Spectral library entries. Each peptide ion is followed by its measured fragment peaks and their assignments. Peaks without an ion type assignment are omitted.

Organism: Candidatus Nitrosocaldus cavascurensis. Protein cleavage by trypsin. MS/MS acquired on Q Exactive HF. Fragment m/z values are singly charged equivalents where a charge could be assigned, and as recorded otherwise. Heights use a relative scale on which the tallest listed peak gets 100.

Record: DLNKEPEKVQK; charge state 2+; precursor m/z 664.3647
129.102, 30 <y1-H2O>;
130.086, 6 <y1-NH3>;
147.113, 15 <y1>;
201.123, 57 <a2>;
229.118, 31 <b2>;
243.145, 22 <int(NK)>;
257.161, 7 <y2-H2O>;
258.144, 14 <y2-NH3>;
275.171, 11 <y2>;
343.161, 9 <b3>;
354.176, 4 <int(NKE-H2O)>;
355.197, 7 <int(KEP)>;
356.230, 4 <y3-H2O>;
372.187, 8 <int(NKE)>;
374.239, 23 <y3>;
453.246, 5 <b4-H2O>;
454.230, 5 <b4-NH3>;
454.265, 9 <int(PEKV)>;
471.253, 8 <b4>;
485.271, 5 <int(LNKE)>;
493.286, 9 <y8^2+>;
502.333, 12 <y4>;
541.303, 5 <y9-H2O^2+>;
541.793, 6 <y9-NH3^2+>;
582.286, 14 <b5-H2O>;
591.310, 6 <b10^2+>;
600.296, 41 <b5>;
606.849, 11 <y10^2+>;
631.377, 6 <y5>;
655.358, 9 <precursor-H2O^2+>;
710.417, 6 <y6-H2O>;
711.405, 5 <y6-NH3>;
728.429, 100 <y6>;
826.391, 10 <b7>;
839.459, 15 <y7-H2O>;
857.471, 36 <y7>;
954.487, 5 <b8>;
985.566, 14 <y8>;
1035.545, 6 <b9-H2O>;
1053.551, 8 <b9>;
1099.607, 36 <y9>;
1181.611, 10 <b10>
Estimated probability: 0.99